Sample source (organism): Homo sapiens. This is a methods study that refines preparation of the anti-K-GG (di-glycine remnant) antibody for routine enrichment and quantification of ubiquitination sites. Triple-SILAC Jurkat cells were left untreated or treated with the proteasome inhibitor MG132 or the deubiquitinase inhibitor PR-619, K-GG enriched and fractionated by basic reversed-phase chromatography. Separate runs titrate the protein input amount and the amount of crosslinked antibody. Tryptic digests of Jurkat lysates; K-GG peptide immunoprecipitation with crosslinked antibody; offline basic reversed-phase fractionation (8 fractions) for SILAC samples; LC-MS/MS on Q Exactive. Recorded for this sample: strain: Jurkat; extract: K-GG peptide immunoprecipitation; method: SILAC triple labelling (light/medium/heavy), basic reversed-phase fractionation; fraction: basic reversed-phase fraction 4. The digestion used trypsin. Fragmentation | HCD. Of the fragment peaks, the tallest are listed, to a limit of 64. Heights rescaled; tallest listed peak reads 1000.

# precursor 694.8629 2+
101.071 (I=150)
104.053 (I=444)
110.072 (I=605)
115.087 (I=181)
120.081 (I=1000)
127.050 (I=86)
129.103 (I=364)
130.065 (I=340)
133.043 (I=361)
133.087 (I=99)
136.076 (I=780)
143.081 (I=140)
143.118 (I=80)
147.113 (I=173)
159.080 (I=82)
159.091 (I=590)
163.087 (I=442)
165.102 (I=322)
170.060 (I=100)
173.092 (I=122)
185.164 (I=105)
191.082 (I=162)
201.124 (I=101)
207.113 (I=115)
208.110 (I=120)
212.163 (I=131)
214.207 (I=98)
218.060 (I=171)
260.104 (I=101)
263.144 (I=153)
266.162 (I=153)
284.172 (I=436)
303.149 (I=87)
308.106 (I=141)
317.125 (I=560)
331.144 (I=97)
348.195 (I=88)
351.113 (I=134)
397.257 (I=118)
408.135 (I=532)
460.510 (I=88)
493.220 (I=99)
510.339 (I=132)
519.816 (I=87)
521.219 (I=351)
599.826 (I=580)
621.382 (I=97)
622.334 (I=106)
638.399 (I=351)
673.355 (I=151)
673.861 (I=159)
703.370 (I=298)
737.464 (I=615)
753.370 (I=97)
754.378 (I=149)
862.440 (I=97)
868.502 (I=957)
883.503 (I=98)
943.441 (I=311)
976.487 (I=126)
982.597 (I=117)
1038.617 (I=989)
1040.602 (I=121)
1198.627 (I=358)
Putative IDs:
  [Carbamyl]-FC[Carbamidomethyl]GLMVQLLHK	99%
Modified residues: carbamylation on the N-terminus and carbamidomethylation on C2
Formula: C62H101N17O15S2
Intensity explained: 57%
Bond coverage: 10 of 10
Source protein: Ribosomal RNA small subunit methyltransferase NEP1 (EMG1, Q92979)
Position in protein: 133-143
Species: Homo sapiens
Measured neutral mass: 1387.711 Da
What each peak is:
120.081: imm. F
1038.617: y9
868.502: y7
737.464: y6
110.072: imm. H
599.826: y10(2+)
408.135: b3
104.053: imm. M
163.087: a1
284.172: y2
129.103: y1-H2O
133.043: imm. C(cam)
638.399: y5
521.219: b4
147.113: y1
218.060: internal C[Carbamidomethyl]G
191.082: b1
266.162: y2-H2O
101.071: imm. Q
351.113: b2
510.339: y4
397.257: y3
493.220: a4
331.144: internal C[Carbamidomethyl]GL
519.816: y9(2+)